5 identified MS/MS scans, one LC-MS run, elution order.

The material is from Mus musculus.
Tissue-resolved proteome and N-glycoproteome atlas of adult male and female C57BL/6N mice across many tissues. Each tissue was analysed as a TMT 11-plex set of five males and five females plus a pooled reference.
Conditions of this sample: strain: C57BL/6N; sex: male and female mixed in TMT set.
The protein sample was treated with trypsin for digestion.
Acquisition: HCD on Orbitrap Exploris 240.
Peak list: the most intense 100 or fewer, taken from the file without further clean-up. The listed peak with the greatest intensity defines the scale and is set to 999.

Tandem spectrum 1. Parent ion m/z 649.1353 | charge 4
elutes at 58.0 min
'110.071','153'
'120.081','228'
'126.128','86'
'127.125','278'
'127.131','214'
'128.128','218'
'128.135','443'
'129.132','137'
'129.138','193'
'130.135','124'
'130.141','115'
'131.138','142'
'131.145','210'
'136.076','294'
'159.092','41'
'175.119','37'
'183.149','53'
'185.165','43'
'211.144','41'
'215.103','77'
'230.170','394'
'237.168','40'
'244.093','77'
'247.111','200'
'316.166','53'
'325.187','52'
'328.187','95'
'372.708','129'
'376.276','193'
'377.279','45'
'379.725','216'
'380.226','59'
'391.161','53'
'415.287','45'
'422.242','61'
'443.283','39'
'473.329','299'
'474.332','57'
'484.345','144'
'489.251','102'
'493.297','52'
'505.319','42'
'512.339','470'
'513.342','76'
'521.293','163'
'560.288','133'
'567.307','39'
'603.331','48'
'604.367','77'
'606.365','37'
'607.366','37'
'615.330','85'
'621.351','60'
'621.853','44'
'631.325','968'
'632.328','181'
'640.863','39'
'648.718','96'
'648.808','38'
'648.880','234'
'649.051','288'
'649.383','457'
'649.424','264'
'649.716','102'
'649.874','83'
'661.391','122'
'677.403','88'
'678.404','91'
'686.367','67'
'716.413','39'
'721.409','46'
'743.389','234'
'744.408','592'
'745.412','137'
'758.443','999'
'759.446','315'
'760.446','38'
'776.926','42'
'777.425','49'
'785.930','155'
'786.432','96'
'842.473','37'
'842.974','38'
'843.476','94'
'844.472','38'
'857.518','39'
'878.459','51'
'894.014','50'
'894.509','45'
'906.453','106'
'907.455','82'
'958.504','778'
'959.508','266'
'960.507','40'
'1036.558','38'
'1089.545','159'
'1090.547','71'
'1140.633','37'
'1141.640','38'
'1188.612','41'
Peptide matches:
* [TMT6plex]-RLYLSHNQLSEIPLNLPK[TMT6plex], 98%
Formula: C113[13C]8H199N29[15N]2O31
Share of listed intensity explained: 32%
Cleavages seen: 6 of 17
Measured neutral mass: 2592.512 Da
Annotated peaks:
imm(H): 110.07
tag reporter: 126.13
tag reporter: 127.13
tag reporter: 127.13
tag reporter: 128.13
tag reporter: 128.14
tag reporter: 129.13
tag reporter: 129.14
tag reporter: 130.14
tag reporter: 130.14
tag reporter: 131.14
tag reporter: 131.15
imm(Y): 136.08
intact tag: 230.17
y2 2+: 237.17
y1: 376.28
y1 isotope: 377.28
y2: 473.33
y2 isotope: 474.33
y7 2+: 512.34
b8 2+: 621.35
b8 2+ isotope: 621.85
b10 2+: 721.41
b11-H2O 2+: 776.93
b11-NH3 2+: 777.43
b11 2+: 785.93
b11 2+ isotope: 786.43
b12 2+: 842.47
b12 2+ isotope: 842.97

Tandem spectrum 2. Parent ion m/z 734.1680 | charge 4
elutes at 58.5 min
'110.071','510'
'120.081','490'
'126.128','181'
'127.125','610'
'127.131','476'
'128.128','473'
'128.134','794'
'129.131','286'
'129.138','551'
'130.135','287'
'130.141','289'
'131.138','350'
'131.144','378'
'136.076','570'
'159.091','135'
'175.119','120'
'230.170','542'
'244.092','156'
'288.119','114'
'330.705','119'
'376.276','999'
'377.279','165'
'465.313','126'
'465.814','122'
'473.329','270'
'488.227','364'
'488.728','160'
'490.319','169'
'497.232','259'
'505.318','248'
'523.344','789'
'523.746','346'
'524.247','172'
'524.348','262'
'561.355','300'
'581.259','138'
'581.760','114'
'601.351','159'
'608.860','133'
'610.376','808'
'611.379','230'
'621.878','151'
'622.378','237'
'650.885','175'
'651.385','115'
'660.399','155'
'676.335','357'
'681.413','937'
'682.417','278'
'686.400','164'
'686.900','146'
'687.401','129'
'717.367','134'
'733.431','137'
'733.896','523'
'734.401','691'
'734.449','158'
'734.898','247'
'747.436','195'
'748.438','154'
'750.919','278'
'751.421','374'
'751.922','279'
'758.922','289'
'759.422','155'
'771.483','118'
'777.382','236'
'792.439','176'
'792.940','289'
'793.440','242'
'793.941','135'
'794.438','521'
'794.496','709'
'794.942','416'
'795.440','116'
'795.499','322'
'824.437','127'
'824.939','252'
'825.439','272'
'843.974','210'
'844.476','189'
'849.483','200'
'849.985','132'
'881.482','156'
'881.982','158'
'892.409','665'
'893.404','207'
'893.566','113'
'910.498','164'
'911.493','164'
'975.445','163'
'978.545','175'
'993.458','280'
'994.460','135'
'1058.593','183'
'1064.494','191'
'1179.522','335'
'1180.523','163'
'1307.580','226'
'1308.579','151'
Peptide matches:
* [TMT6plex]-TK[TMT6plex]EQANAVSEAVVSSVNTVANK[TMT6plex], 90%
Formula: C117[13C]12H220N31[15N]3O42
Share of listed intensity explained: 32%
Cleavages seen: 8 of 21
Measured neutral mass: 2932.643 Da
Annotated peaks:
tag reporter: 126.13
tag reporter: 127.13
tag reporter: 127.13
tag reporter: 128.13
tag reporter: 128.13
tag reporter: 129.13
tag reporter: 129.14
tag reporter: 130.14
tag reporter: 130.14
tag reporter: 131.14
tag reporter: 131.14
intact tag: 230.17
y1: 376.28
y1 isotope: 377.28
y2: 490.32
y3: 561.36
b7 2+: 601.35
b8 2+: 650.89
b8 2+ isotope: 651.39
b10 2+: 758.92
b10 2+ isotope: 759.42
b11 2+: 794.44
b11 2+ isotope: 794.94
b11 2+ 2nd isotope: 795.44
b12 2+: 843.97
b12 2+ isotope: 844.48
Likely also present: [TMT6plex]-ETTDTDTADQVIASFK[TMT6plex] (3+, m/z 734.05): y2 523.34, y3 610.38, b4 676.34, y4 681.41, b5 777.38, y5 794.50, b6 892.41, y6 893.57, b7 993.46, b8 1064.49, b9 1179.52, b10 1307.58

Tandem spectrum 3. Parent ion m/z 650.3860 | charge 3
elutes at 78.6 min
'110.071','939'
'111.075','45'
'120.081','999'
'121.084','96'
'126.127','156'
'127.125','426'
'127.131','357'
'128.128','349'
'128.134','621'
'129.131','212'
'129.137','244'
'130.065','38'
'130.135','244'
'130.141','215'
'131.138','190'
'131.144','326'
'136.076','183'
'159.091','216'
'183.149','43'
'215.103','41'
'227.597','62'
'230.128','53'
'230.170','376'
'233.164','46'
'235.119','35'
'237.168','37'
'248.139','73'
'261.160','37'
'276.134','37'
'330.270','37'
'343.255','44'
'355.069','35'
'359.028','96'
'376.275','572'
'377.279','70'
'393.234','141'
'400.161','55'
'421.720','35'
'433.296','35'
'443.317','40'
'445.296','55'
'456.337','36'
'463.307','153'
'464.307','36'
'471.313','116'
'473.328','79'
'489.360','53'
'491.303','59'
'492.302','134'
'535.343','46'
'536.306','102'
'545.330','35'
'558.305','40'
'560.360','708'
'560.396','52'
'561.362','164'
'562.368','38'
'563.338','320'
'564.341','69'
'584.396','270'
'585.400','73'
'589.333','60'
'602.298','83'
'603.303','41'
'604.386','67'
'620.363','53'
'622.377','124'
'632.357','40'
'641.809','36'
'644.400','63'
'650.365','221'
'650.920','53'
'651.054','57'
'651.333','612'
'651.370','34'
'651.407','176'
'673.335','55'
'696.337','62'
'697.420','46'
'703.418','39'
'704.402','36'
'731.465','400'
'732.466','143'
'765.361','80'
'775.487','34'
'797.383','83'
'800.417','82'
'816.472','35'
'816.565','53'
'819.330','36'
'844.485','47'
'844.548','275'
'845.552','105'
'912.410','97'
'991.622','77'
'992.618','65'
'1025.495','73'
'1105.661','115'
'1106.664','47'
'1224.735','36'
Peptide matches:
* [TMT6plex]-AGLLFIFNFHPSK[TMT6plex], 99%
Formula: C90[13C]8H147N19[15N]2O20
Share of listed intensity explained: 66%
Cleavages seen: 10 of 12
Measured neutral mass: 1948.136 Da
Annotated peaks:
imm(H): 110.07
imm(H) isotope: 111.08
imm(F): 120.08
imm(F) isotope: 121.08
tag reporter: 126.13
tag reporter: 127.13
tag reporter: 127.13
tag reporter: 128.13
tag reporter: 128.13
tag reporter: 129.13
tag reporter: 129.14
tag reporter: 130.14
tag reporter: 130.14
tag reporter: 131.14
tag reporter: 131.14
intact tag: 230.17
internal-LF-CO: 233.16
internal-HP: 235.12
internal-LF: 261.16
y1: 376.28
y1 isotope: 377.28
a3: 443.32
y2-H2O: 445.30
y2: 463.31
y2 isotope: 464.31
b3: 471.31
y3: 560.36
y3 isotope: 561.36
y3 2nd isotope: 562.37
b4: 584.40
b4 isotope: 585.40
y4: 697.42
b5: 731.47
b5 isotope: 732.47
y5: 844.49
b6: 844.55
b6 isotope: 845.55
b7: 991.62
b7 isotope: 992.62
b8: 1105.66
b8 isotope: 1106.66

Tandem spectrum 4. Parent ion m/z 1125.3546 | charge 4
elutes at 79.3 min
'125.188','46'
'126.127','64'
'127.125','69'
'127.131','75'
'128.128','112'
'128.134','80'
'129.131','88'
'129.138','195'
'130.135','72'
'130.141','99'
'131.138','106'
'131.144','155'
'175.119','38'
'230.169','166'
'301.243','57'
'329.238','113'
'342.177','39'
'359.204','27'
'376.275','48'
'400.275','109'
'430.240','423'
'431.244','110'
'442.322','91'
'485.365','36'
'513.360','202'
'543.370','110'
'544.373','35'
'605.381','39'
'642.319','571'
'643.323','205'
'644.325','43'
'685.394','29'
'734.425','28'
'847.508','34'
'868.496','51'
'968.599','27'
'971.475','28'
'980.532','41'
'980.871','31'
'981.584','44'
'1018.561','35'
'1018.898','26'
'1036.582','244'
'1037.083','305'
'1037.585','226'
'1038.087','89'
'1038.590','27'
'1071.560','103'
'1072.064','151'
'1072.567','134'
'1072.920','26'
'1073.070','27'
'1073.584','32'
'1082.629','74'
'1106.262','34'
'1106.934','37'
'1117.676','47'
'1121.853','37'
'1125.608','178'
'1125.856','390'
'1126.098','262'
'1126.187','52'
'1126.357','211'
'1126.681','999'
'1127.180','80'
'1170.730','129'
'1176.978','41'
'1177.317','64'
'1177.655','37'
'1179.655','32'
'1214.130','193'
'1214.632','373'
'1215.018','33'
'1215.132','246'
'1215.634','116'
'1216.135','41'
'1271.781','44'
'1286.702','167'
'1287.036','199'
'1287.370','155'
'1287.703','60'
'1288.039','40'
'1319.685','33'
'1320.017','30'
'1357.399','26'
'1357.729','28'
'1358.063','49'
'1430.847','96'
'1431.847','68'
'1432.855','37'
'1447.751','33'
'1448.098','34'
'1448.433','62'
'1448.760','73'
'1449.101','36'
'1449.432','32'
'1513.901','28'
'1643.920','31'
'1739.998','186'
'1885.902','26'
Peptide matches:
* [TMT6plex]-VLTPTQVMNRPSSISWDGLDPGK[TMT6plex]LYTLVLTDPDAPSR, 98%
Formula: C195[13C]8H327N49[15N]2O61S
Share of listed intensity explained: 52%
Cleavages seen: 13 of 36
Measured neutral mass: 4497.389 Da
Annotated peaks:
tag reporter: 126.13
tag reporter: 127.13
tag reporter: 127.13
tag reporter: 128.13
tag reporter: 128.13
tag reporter: 129.13
tag reporter: 129.14
tag reporter: 130.14
tag reporter: 130.14
tag reporter: 131.14
tag reporter: 131.14
y1: 175.12
intact tag: 230.17
a1: 301.24
b1: 329.24
y3-NH3: 342.18
y3: 359.20
y4: 430.24
y4 isotope: 431.24
b2: 442.32
b3: 543.37
b3 isotope: 544.37
y6: 642.32
y6 isotope: 643.32
y6 2nd isotope: 644.33
b10 2+: 685.39
b14-H2O 2+: 868.50
b7: 968.60
y9: 971.48
y17 2+: 1036.58
y17 2+ isotope: 1037.08
y17 2+ 2nd isotope: 1037.59
y17 2+ 3rd isotope: 1038.09
b17 2+: 1071.56
b17 2+ isotope: 1072.06
b17 2+ 2nd isotope: 1072.57
b17 2+ 3rd isotope: 1073.07
b20 2+: 1214.13
b20 2+ isotope: 1214.63
b20 2+ 2nd isotope: 1215.13
b20 2+ 3rd isotope: 1215.63
y13: 1447.75

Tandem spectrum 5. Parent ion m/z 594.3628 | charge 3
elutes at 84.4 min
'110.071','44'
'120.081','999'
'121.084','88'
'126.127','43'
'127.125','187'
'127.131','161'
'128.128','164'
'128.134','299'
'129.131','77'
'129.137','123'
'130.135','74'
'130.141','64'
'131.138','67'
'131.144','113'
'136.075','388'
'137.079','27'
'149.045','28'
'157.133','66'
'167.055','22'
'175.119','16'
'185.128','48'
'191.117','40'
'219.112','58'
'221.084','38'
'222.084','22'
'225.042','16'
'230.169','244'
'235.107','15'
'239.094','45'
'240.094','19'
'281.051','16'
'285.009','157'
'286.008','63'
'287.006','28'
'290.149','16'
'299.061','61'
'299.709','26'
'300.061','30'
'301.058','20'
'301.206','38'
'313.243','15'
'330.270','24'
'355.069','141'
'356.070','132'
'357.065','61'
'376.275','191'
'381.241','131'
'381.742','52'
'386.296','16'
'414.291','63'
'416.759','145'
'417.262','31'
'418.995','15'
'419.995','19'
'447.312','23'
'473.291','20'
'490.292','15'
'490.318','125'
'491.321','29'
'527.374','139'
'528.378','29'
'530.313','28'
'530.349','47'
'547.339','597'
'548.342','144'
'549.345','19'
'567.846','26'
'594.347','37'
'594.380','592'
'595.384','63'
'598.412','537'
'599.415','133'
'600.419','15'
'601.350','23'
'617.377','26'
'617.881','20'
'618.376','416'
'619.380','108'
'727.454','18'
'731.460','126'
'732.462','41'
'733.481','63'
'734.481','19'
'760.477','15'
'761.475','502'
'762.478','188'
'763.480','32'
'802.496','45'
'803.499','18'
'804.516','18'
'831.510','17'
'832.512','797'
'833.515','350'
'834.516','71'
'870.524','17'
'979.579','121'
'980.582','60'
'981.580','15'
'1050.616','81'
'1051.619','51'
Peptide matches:
* [TMT6plex]-ALLAYAFALAGNK[TMT6plex], 99%
Formula: C79[13C]8H139N17[15N]2O20
Share of listed intensity explained: 79%
Cleavages seen: 12 of 12
Measured neutral mass: 1780.067 Da
Annotated peaks:
imm(F): 120.08
imm(F) isotope: 121.08
tag reporter: 126.13
tag reporter: 127.13
tag reporter: 127.13
tag reporter: 128.13
tag reporter: 128.13
tag reporter: 129.13
tag reporter: 129.14
tag reporter: 130.14
tag reporter: 130.14
tag reporter: 131.14
tag reporter: 131.14
imm(Y): 136.08
imm(Y) isotope: 137.08
internal-LA-CO: 157.13
internal-LA: 185.13
internal-AF-CO: 191.12
internal-AF: 219.11
intact tag: 230.17
internal-AY: 235.11
internal-AFA: 290.15
b1: 301.21
y1: 376.28
a2: 386.30
b2: 414.29
y2-NH3: 473.29
y2: 490.32
y2 isotope: 491.32
b3: 527.37
b3 isotope: 528.38
y3-NH3: 530.31
y3: 547.34
y3 isotope: 548.34
y3 2nd isotope: 549.35
b4: 598.41
b4 isotope: 599.42
b4 2nd isotope: 600.42
y4-NH3: 601.35
y4: 618.38
y4 isotope: 619.38
y5: 731.46
y5 isotope: 732.46
a5: 733.48
a5 isotope: 734.48
b5: 761.48
b5 isotope: 762.48
b5 2nd isotope: 763.48
y6: 802.50
y6 isotope: 803.50
a6: 804.52
b6: 832.51
b6 isotope: 833.52
b6 2nd isotope: 834.52
b7: 979.58
b7 isotope: 980.58
b7 2nd isotope: 981.58
b8: 1050.62
b8 isotope: 1051.62